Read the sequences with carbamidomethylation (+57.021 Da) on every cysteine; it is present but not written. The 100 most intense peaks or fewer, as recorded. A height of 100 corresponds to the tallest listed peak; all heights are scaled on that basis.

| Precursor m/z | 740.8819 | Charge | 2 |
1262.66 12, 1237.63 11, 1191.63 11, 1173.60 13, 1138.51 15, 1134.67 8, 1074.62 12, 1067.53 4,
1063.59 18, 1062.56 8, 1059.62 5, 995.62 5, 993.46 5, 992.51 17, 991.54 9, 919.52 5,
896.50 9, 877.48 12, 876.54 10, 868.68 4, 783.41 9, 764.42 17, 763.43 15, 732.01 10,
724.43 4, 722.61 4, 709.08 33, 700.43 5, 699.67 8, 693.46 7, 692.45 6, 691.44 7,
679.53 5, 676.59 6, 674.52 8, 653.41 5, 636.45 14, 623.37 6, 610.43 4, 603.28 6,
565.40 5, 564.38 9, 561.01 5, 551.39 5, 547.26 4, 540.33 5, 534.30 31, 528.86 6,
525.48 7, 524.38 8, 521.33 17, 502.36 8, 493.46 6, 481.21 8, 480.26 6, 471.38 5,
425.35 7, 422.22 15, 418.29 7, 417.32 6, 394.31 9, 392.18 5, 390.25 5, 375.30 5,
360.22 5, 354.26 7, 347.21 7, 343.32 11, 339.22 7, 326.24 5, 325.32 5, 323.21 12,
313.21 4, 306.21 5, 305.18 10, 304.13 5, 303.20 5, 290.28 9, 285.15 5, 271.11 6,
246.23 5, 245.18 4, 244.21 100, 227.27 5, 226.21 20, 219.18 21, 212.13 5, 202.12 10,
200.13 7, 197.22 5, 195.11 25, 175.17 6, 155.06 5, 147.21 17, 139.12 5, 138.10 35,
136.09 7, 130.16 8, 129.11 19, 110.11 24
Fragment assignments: y1 at 147.21; y2 at 244.21; y3 at 343.32; y5 at 471.38; y10 at 1059.62; b2 at 195.11; b3 at 323.21; b4 at 422.22; b5 at 521.33; b6 at 636.45; b7 at 783.41; b8 at 896.50; b10 at 1067.53; b10²⁺ at 534.30; b11 at 1138.51; b12 at 1237.63; y1-H2O at 129.11; y2-H2O at 226.21; y3-H2O at 325.32; b3-H2O at 305.18; b9-H2O at 992.51; a4 at 394.31; precursor-H2O²⁺ at 732.01
Likeliest peptide: HGQVVDM[+15.9949]LNGAVPK
Probability correct: 99%
Mods: oxidation on M7; Theoretical neutral mass: 1479.7504 Da; Precursor error: -0.8 ppm; Intensity explained: 39%; Bond coverage: 12 of 13; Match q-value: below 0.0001; Residues the ladder does not order: H1-G2

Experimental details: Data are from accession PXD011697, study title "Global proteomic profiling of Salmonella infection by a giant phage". Sample details: organism: Salmonella enterica serovar Typhimurium; material: cells; medium: M9CA medium with glucose. Enzymatic digestion was performed using trypsin. Spectra from Orbitrap Fusion Lumos. Fragment m/z values are accurate only to about 0.5.